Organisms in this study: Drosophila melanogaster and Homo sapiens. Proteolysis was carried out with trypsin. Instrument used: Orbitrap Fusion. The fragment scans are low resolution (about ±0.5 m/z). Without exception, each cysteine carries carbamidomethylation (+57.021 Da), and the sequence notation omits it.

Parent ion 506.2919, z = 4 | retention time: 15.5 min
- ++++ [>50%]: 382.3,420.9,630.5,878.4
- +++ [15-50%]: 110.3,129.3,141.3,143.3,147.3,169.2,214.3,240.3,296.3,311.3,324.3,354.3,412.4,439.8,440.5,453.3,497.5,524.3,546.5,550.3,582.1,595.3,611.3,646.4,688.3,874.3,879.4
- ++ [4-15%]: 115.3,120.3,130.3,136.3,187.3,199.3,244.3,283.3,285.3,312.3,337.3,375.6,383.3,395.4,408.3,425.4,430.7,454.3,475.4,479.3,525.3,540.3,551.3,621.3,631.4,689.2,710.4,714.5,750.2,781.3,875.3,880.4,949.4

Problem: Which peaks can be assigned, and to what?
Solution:
* 147.3 = y1+
* 244.3 = y2+
* 412.4 = y4+
* 540.3 = y5+
* 611.3 = y6+
* 710.4 = y7+
* 878.4 = y9+
* 439.8 = y9++
* 475.4 = y10++
* 546.5 = y12++
* 582.1 = y13++
* 630.5 = y14++
* 420.9 = y14+++
* 714.5 = y16++
* 750.2 = y17++
* 143.3 = b2+
* 214.3 = b3+
* 311.3 = b4+
* 382.3 = b5+
* 453.3 = b6+
* 595.3 = b8+
* 524.3 = b7+ or y18+++
* 383.3 = b5+ isotope
* 454.3 = b6+ isotope
* 879.4 = y9+ isotope

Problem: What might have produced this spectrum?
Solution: AAAPAAAAPAPAAAAPAVAKPAPK
Confidence: near certain

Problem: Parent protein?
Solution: Large ribosomal subunit protein eL22 (RpL22, P50887, Drosophila melanogaster), residues 138 to 161.